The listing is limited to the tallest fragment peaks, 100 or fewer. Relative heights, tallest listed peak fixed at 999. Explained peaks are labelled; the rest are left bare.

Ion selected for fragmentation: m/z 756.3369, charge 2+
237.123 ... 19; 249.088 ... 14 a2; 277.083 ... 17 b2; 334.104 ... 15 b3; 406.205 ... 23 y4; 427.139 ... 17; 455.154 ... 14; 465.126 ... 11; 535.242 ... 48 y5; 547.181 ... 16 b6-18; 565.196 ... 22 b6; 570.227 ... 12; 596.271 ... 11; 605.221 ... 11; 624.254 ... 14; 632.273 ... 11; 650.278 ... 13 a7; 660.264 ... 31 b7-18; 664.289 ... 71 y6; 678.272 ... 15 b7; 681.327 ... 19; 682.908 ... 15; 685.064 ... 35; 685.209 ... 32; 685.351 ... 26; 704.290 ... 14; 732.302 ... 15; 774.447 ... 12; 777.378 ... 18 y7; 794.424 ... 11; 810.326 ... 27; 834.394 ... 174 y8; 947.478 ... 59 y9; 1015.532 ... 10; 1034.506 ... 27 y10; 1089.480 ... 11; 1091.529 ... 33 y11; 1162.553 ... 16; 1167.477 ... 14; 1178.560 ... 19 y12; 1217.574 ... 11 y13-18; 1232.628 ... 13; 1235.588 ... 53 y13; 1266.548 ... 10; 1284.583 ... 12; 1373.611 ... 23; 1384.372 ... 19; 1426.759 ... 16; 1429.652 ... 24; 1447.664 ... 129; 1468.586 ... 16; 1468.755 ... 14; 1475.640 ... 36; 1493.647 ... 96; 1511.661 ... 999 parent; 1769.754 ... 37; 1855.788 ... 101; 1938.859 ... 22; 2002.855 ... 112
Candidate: M[Oxidation]EGSGSLGLEESGSR [confident]
PTMs: oxidation on M1; Share of listed intensity explained: 61%; Bonds covered: 10 of 14; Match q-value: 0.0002; Source protein: Nuclear inhibitor of protein phosphatase 1 (Ppp1r8, Q8R3G1); Location: 238-252; Order taken from the database: M1-E2, S12-R15

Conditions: Source species: Mus musculus. The sample: treatment: proximity-dependent biotinylation of Lima1 interactors; extract: anti-biotin antibody enrichment of biotinylated peptides. Digestion: trypsin. MS instrument: timsTOF Pro. The software merged each recognised isotope cluster into one peak at charge 1.